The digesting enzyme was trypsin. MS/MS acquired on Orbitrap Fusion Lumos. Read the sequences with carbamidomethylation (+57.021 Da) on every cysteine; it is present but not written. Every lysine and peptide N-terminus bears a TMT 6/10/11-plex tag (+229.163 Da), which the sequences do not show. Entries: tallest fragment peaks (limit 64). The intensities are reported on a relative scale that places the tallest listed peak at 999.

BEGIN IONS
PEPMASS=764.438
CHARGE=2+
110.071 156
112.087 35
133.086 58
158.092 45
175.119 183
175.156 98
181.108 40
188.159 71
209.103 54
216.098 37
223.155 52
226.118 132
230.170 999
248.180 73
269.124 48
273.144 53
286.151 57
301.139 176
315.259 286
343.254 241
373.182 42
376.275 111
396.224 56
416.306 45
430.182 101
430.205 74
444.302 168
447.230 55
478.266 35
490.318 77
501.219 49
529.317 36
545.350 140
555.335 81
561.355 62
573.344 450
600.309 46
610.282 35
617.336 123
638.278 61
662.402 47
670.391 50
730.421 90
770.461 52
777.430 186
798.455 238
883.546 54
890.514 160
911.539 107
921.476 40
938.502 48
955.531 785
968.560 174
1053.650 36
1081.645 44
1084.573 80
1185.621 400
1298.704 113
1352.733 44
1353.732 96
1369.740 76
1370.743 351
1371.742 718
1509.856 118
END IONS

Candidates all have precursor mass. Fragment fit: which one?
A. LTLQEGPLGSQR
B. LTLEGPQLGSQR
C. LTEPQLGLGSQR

Answer C: LTEPQLGLGSQR.

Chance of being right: 0.99
Identified fragments: 175.119 -> y1, 447.230 -> y4, 617.336 -> y6, 730.421 -> y7, 955.531 -> y9, 478.266 -> y9 2+, 1084.573 -> y10, 1185.621 -> y11, 343.254 -> b1, 444.302 -> b2, 573.344 -> b3, 670.391 -> b4, 798.455 -> b5, 911.539 -> b6, 968.560 -> b7, 1081.645 -> b8, 158.092 -> y1-NH3, 286.151 -> y2-NH3, 373.182 -> y3-NH3, 430.205 -> y4-NH3, 600.309 -> y6-NH3, 938.502 -> y9-NH3, 555.335 -> b3-H2O, 315.259 -> a1, 416.306 -> a2, 545.350 -> a3, 770.461 -> a5, 883.546 -> a6, 1053.650 -> a8, 216.098 -> SQ internal, 226.118 -> PQ internal, 396.224 -> PQLG internal, 112.087 -> imm(R-NH3), 230.170 -> cleaved tag